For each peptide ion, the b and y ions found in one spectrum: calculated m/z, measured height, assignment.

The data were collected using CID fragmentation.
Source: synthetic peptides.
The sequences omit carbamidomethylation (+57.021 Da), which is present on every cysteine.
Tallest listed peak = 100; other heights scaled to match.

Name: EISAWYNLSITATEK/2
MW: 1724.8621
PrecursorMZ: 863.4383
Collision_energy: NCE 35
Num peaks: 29
243.134 1 b2
276.155 3 y2
330.166 1 b3
375.206 1 y7++
377.203 10 y3
401.203 4 b4
448.240 12 y4
549.288 36 y5
570.301 3 y10++
587.282 15 b5
662.372 17 y6
663.340 10 y11++
698.859 3 y12++
742.375 18 y13++
749.404 53 y7
750.346 16 b6
798.917 5 y14++
976.531 56 y9
977.473 19 b8
1064.505 6 b9
1139.594 100 y10
1177.589 7 b10
1278.636 5 b11
1325.674 42 y11
1349.674 3 b12
1396.711 10 y12
1450.721 4 b13
1483.743 11 y13
1579.764 2 b14

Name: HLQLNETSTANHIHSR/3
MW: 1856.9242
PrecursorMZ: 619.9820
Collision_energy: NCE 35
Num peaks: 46
175.119 1 y1
190.108 1 b3++
200.109 1 y3++
251.150 32 b2
256.651 1 y4++
262.151 8 y2
325.180 5 y5++
368.193 2 b6++
379.209 4 b3
382.202 4 y6++
399.210 28 y3
417.720 3 y7++
418.717 4 b7++
462.233 1 b8++
468.244 6 y8++
492.293 7 b4
511.760 7 y9++
512.294 27 y4
548.275 1 b10++
562.284 11 y10++
605.297 6 b11++
606.336 5 b5
626.805 1 y11++
649.353 14 y5
673.826 24 b12++
683.827 20 y12++
730.368 14 b13++
735.378 11 b6
763.396 19 y6
798.898 14 b14++
804.398 100 y14++
834.433 13 y7
836.426 6 b7
860.940 52 y15++
923.458 2 b8
935.481 6 y8
1022.513 7 y9
1024.506 3 b9
1095.543 3 b10
1123.560 4 y10
1209.586 8 b11
1252.603 1 y11
1346.645 1 b12
1366.646 1 y12
1459.729 1 b13
1479.730 1 y13

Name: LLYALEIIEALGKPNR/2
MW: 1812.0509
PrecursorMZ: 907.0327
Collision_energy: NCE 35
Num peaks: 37
289.162 1 y2
386.215 57 y3
390.239 6 b3
442.751 2 y8++
461.276 13 b4
499.293 2 y9++
514.310 28 y4
555.835 3 y10++
571.331 94 y5
574.360 9 b5
620.356 4 y11++
676.898 17 y12++
684.415 47 y6
703.403 48 b6
712.417 18 y13++
714.429 3 b13++
755.452 75 y7
762.955 3 b14++
793.949 63 y14++
816.487 48 b7
850.491 21 y15++
884.495 100 y8
929.571 19 b8
997.579 97 y9
1058.613 21 b9
1110.663 65 y10
1129.650 49 b10
1239.706 65 y11
1242.734 14 b11
1299.756 9 b12
1352.790 24 y12
1423.827 10 y13
1427.851 2 b13
1524.904 1 b14
1586.890 6 y14
1638.947 4 b15
1699.974 1 y15

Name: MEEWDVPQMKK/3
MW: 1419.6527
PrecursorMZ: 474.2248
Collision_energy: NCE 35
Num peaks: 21
138.108 1 y2++
147.113 1 y1
261.090 14 b2
267.657 1 y4++
275.208 1 y2
365.718 100 y6++
390.133 7 b3
406.248 3 y3
423.231 5 y7++
534.307 3 y4
576.212 2 b4
631.360 29 y5
645.313 69 y10++
691.239 32 b5
730.428 4 y6
790.308 4 b6
845.455 2 y7
887.360 1 b7
1015.419 1 b8
1031.534 1 y8
1146.459 1 b9

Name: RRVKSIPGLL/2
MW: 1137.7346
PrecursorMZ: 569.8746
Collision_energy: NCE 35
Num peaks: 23
245.186 9 y2
302.207 3 y3
313.210 14 b2
314.206 3 b5++
364.239 1 y7++
370.748 18 b6++
399.260 64 y4
412.278 4 b3
419.275 9 b7++
447.785 27 b8++
491.824 7 y9++
504.327 100 b9++
512.344 20 y5
540.373 16 b4
599.376 1 y6
627.405 3 b5
727.471 4 y7
740.489 33 b6
826.540 5 y8
837.542 1 b7
894.563 2 b8
982.641 3 y9
1007.647 2 b9

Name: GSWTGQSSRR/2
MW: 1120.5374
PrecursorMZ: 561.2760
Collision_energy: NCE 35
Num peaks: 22
175.119 39 y1
317.175 4 y5++
331.140 17 b3
331.220 17 y2
345.686 15 y6++
396.210 44 y7++
418.252 11 y3
432.188 29 b4
474.220 7 b9++
489.209 71 b5
489.249 71 y8++
505.284 20 y4
532.765 16 y9++
617.268 25 b6
633.343 7 y5
690.364 23 y6
704.300 5 b7
791.332 14 b8
791.412 14 y7
947.433 100 b9
977.491 1 y8
1064.523 1 y9

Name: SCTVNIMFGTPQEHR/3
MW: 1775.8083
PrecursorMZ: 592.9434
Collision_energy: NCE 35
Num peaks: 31
175.119 1 y1
221.114 1 y3++
248.070 35 b2
285.143 1 y4++
312.178 3 y2
333.670 7 y5++
349.118 8 b3
384.193 4 y6++
412.704 9 y7++
441.220 2 y3
448.186 3 b4
486.238 14 y8++
551.759 40 y9++
562.229 16 b5
569.279 7 y4
608.301 12 y10++
665.322 100 y11++
666.332 36 y5
675.313 7 b6
714.856 97 y12++
767.379 16 y6
801.856 2 b14++
806.354 5 b7
824.401 7 y7
953.422 1 b8
971.469 7 y8
1010.443 1 b9
1102.510 2 y9
1111.491 1 b10
1215.594 1 y10
1329.637 1 y11

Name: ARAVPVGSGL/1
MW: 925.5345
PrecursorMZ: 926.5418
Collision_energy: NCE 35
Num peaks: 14
276.155 1 y3
299.183 4 b3
333.177 3 y4
398.251 16 b4
432.245 3 y5
495.304 2 b5
529.298 100 y6
594.372 7 b6
628.366 7 y7
651.394 6 b7
699.404 1 y8
738.426 6 b8
795.447 15 b9
855.505 3 y9